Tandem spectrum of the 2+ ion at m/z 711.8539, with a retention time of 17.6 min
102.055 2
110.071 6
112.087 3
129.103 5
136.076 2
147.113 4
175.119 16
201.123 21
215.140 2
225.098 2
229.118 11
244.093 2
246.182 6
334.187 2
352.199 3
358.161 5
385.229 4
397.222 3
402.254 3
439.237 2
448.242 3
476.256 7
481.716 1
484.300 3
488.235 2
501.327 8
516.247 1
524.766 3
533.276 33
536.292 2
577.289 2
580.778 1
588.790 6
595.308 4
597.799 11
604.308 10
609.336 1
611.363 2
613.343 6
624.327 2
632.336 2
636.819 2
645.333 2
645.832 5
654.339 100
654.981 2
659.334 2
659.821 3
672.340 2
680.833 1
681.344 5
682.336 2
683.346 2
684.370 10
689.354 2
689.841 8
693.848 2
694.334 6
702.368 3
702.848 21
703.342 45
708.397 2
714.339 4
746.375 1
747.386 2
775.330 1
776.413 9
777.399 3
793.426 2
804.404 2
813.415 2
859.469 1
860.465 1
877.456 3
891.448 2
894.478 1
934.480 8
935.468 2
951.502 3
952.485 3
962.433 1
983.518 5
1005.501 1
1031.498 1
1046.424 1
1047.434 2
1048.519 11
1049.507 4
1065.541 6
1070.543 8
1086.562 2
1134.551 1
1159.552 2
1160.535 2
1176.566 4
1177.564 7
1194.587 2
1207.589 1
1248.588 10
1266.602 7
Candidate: DLENGTYEVARR, high, 99%
Theoretical neutral mass: 1421.6899 Da
Precursor error: +2.3 ppm
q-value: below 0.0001
Source protein: Proline--tRNA ligase (proS, F0RGD6)
Protein positions: 368-379
Species: Cellulophaga lytica
Neutral mass: 1421.693 Da
Matched peaks: 102.055 is E immonium, 112.087 is R-NH3 immonium, 136.076 is Y immonium, 175.119 is y1+, 201.123 is a2+, 229.118 is b2+, 244.093 is int. EN, 358.161 is b3+, 385.229 is y3-NH3+, 397.222 is y6++, 402.254 is y3+, 476.256 is y8++, 484.300 is y4-NH3+, 501.327 is y4+, 524.766 is y9-NH3++, 533.276 is y9++, 588.790 is y10-H2O++, 597.799 is y10++, 613.343 is y5-NH3+, 645.333 is y11-H2O++, 645.832 is y11-NH3++, 654.339 is y11++, 702.848 is p-H2O++, 703.342 is p-NH3++, 775.330 is b7-H2O+, 776.413 is y6-NH3+, 793.426 is y6+, 877.456 is y7-NH3+, 894.478 is y7+, 934.480 is y8-NH3+, 951.502 is y8+, 1048.519 is y9-NH3+, 1065.541 is y9+, 1176.566 is y10-H2O+, 1177.564 is y10-NH3+, 1194.587 is y10+, 1248.588 is b11+

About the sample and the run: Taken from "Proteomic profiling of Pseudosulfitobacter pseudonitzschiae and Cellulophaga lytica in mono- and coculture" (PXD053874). Species listed for the study: Cellulophaga lytica and Pseudosulfitobacter pseudonitzschiae. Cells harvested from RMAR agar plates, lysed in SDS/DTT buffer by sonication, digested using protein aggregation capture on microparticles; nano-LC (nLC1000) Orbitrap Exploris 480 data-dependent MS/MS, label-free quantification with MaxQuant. Conditions of this sample: material: cells from agar colonies; medium: RMAR agar (1.2% agar). Digestion protease: trypsin. Acquired on Orbitrap Exploris 480 with HCD.